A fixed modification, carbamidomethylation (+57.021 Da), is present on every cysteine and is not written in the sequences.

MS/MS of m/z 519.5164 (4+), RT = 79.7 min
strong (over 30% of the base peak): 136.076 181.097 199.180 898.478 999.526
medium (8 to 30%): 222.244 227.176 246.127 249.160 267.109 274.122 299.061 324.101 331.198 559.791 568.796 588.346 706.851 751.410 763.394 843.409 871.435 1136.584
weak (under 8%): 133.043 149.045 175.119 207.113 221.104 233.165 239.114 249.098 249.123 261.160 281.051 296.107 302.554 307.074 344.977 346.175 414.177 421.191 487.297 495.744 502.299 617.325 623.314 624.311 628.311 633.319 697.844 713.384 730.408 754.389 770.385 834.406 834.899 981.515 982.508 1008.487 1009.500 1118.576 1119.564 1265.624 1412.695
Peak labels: 133.043 C(cam) immonium, 136.076 Y immonium, 199.180 a2, 221.104 int HT-H2O, 227.176 b2, 233.165 int LF-CO, 239.114 int HT, 246.127 int CL-CO, 249.098 int EH-H2O, 249.123 int TF, 261.160 int LF, 267.109 int EH, 274.122 int CL, 296.107 int YC-CO, 324.101 int YC, 331.198 y3, 414.177 int FEH, 421.191 int CLF, 487.297 y4, 559.791 y9-H2O(2+), 568.796 y9(2+), 588.346 y5, 624.311 y10-H2O(2+), 633.319 y10(2+), 697.844 y11-H2O(2+), 706.851 y11(2+), 751.410 y6, 754.389 y12-H2O(2+), 763.394 y12(2+), 834.406 y13-H2O(2+), 834.899 y13-NH3(2+), 843.409 y13(2+), 898.478 y7, 981.515 y8-H2O, 982.508 y8-NH3, 999.526 y8, 1118.576 y9-H2O, 1119.564 y9-NH3, 1136.584 y9, 1265.624 y10, 1412.695 y11
Possible identities: {"IIYCLFEHTFYTRPSK": "high"}
Calculated monoisotopic mass: 2074.0346 Da; Precursor error: +0.9 ppm; Protein: glycine--tRNA ligase (KK1_019705, A0A151TDH7); Position in protein: 572-587; Species: Cajanus cajan; Precursor neutral mass: 2074.036 Da

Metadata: Taxon: Cajanus cajan. Recorded for this sample: material: leaf. The protease used was trypsin. The peptides were measured on Q Exactive HF.